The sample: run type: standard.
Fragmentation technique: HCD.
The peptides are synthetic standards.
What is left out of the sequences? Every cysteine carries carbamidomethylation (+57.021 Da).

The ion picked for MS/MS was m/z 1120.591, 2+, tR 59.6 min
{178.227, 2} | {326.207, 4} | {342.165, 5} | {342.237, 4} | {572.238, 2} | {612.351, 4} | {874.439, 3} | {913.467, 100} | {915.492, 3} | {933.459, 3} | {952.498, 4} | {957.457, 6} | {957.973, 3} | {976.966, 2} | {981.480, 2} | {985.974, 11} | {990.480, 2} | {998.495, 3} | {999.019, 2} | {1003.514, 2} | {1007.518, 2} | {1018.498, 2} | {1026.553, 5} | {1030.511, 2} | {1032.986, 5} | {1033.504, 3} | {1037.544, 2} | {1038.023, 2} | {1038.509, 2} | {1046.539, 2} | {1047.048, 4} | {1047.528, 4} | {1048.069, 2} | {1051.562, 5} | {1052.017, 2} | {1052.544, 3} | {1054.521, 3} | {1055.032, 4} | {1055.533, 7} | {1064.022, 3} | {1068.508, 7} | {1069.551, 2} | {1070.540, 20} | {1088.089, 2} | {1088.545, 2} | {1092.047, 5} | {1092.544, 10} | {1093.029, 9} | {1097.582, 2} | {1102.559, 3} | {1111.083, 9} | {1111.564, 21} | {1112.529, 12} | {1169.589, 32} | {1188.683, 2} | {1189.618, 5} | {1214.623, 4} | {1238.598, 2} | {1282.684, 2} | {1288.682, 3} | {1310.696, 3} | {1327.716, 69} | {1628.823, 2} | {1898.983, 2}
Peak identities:
| m/z | ion |
|---|---|
| 342.24 | y3 |
| 913.47 | y8 |
| 1026.55 | y9 |
| 1189.62 | y10 |
| 1288.68 | y11 |
| 1628.82 | y14 |
| 612.35 | b6 |
| 952.50 | b9 |
| 1051.56 | b10 |
| 1214.62 | b11 |
| 1327.72 | b12 |
| 998.50 | b18^2 |
| 1055.03 | b19^2 |
| 1310.70 | b12-17 |
| 1046.54 | b19-17^2 |
| 1111.56 | p-18^2 |
| 572.24 | internal PPFDD |
| 1047.05 | b19-17^2 isotope |
| 1055.53 | b19^2 isotope |
Match: ALAKNNPGWVYIPPFDDPLI [good]
Molecular formula: C108H158N24O28
Monoisotopic mass: 2239.1677 Da
Intensity explained: 55%
Stretches of unproven order: A1-N6, P7-W9, P13-D17